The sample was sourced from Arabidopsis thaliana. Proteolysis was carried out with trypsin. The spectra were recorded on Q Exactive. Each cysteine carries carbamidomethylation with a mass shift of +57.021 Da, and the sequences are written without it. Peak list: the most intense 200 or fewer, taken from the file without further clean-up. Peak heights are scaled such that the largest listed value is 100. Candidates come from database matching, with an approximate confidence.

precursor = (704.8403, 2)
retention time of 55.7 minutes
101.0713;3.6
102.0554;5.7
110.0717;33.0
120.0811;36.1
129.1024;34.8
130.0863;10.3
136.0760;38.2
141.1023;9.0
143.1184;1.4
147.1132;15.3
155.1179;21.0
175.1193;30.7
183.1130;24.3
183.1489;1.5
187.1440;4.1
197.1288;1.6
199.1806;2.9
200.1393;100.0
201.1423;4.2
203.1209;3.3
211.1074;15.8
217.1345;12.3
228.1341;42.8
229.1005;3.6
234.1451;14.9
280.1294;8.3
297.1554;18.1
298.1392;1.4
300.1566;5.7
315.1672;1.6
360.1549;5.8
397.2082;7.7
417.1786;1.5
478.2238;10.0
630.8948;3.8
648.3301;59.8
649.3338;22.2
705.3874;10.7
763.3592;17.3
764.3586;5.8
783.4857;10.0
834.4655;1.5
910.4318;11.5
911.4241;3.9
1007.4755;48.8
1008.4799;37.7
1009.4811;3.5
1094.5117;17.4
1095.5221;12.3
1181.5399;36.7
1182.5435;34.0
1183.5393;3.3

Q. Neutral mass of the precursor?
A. Neutral mass = 2 × (m/z − 1.00728) = 1407.666 Da.

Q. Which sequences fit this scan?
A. {"NLSSPFDGISSER": 0.99}

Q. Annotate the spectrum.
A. 200.1393 (a2), 648.3301 (y6), 1007.4755 (y9), 228.1341 (b2), 1008.4799 (y9 isotope), 1181.5399 (y11), 120.0811 (immonium F), 1182.5435 (y11 isotope), 175.1193 (y1), 649.3338 (y6 isotope), 297.1554 (b3-H2O), 1094.5117 (y10), 763.3592 (y7), 211.1074 (b2-NH3), 1095.5221 (y10 isotope), 910.4318 (y8), 478.2238 (y4), 764.3586 (y7 isotope), 360.1549 (int PFD), 102.0554 (immonium E), 201.1423 (a2 isotope), 1009.4811 (y9 2nd isotope), 1183.5393 (y11 2nd isotope), 315.1672 (b3), 417.1786 (int PFDG), 298.1392 (b3-NH3)

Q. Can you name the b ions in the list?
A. b2 and b3.

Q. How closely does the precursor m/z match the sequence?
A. Computed m/z 704.8388, giving +2.1 ppm error.

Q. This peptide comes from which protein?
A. GTD-binding domain-containing protein (MYOB12, F4KDE6), residues 152 to 164; number of other genes with the same peptide: 3.

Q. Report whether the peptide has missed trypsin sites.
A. Missed cleavages: none.